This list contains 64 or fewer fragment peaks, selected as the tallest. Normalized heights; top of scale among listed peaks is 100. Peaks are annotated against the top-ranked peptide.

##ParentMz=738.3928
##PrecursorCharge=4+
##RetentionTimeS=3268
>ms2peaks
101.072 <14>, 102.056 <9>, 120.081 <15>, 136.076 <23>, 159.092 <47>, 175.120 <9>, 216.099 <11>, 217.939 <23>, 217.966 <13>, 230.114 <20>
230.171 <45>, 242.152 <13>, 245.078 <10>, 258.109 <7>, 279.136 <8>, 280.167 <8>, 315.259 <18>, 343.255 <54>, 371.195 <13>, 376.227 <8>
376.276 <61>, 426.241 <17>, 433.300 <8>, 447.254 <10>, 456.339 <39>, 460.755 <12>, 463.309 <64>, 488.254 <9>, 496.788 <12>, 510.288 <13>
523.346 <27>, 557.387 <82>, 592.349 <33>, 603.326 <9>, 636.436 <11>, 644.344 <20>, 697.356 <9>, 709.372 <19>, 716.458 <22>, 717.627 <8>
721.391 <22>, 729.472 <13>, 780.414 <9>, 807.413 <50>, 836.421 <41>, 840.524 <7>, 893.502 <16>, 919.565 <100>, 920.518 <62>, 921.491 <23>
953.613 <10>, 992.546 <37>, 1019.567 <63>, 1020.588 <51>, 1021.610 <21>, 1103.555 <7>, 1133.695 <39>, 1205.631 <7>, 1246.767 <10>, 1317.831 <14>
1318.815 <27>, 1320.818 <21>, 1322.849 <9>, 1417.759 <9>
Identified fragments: y1+ (376.28) | y2+ (463.31) | y3+ (592.35) | y4+ (721.39) | y5+ (836.42) | y11+ (1417.76) | y11++ (709.37) | b4+ (644.34) | b5+ (807.41) | b7+ (1019.57) | b8+ (1205.63) | y7-NH3++ (488.25) | y8-NH3+ (1103.56) | internal YLV (376.23) | immonium Q (101.07) | immonium E (102.06) | immonium Y (136.08) | immonium W (159.09) | cleaved tag (230.17)
Proposed peptides: {"[TMT6plex]-GN[Deamidated]EIYLVWSQLPSLQGVDEESK[TMT6plex]": "85%"}
Chemical formula: C127[13C]8H210N28[15N]2O43 | Monoisotopic mass: 2949.5377 Da | Intensity explained: 36% | Backbone bonds with an ion: 10 of 21 | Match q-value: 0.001 | Protein's organism: Rattus norvegicus | Order not fixed by the main ion series: G1-I4, L6-V7, S9-L11, P12-V17

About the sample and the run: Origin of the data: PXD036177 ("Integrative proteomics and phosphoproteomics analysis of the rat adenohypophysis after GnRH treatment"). This one is from Rattus norvegicus. Recorded for this sample: material: adenohypophysis; multiplexed conditions: negative control and GnRH (gonadorelin) treated. Digested with trypsin. Note that the data were acquired on Q Exactive HF with HCD fragmentation.